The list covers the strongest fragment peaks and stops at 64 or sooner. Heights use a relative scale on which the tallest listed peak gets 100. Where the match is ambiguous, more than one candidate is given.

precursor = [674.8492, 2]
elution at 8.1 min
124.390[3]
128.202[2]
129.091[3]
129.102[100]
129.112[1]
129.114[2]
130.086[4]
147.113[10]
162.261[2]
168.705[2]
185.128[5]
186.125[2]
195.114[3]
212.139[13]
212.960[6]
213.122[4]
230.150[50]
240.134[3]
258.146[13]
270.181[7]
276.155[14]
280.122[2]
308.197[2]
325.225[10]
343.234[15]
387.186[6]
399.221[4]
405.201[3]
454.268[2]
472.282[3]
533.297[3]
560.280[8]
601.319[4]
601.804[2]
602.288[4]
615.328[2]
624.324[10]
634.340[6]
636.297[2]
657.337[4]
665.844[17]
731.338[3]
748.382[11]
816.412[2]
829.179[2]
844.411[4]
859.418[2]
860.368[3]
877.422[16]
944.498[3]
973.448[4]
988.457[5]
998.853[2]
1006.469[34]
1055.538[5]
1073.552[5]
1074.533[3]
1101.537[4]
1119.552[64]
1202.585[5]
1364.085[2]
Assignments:
147.113,y1 +K
276.155,y2 +E
405.201,y3 +E
533.297,y4 +K
634.340,y5 +T
748.382,y6 +N
877.422,y7 +E
1006.469,y8 +E
1119.552,y9 +L
560.280,y9++
624.324,y10++ +K
230.150,b2 +TK
343.234,b3 +L
472.282,b4 +E
601.319,b5 +E
816.412,b7 +NT
944.498,b8 +K
1073.552,b9 +E
1202.585,b10 +E
601.804,b10++
129.102,y1-H2O
130.086,y1-NH3
258.146,y2-H2O
387.186,y3-H2O
859.418,y7-H2O
988.457,y8-H2O
1101.537,y9-H2O
615.328,y10-H2O++
212.139,b2-H2O
213.122,b2-NH3
325.225,b3-H2O
454.268,b4-H2O
1055.538,b9-H2O
665.844,prec-H2O++
Peptide: TKLEENTKEEK
Match confidence: firm
Modifications: none; Monoisotopic mass: 1347.6882 Da; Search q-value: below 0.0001; From protein: Heat shock 70kD protein binding protein (ST13, A7E3S8); Order not shown by the fragments: none

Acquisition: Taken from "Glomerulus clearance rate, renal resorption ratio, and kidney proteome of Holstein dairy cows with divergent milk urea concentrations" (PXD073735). Sampled organism(s): Bos taurus. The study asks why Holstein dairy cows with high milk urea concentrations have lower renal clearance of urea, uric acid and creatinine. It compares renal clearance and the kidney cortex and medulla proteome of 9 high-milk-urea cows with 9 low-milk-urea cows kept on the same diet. Experimental condition: strain: German Holstein; material: kidney cortex and medulla; medium: total mixed ration, 15% crude protein. Protease used: trypsin. Acquisition was done on Q Exactive HF.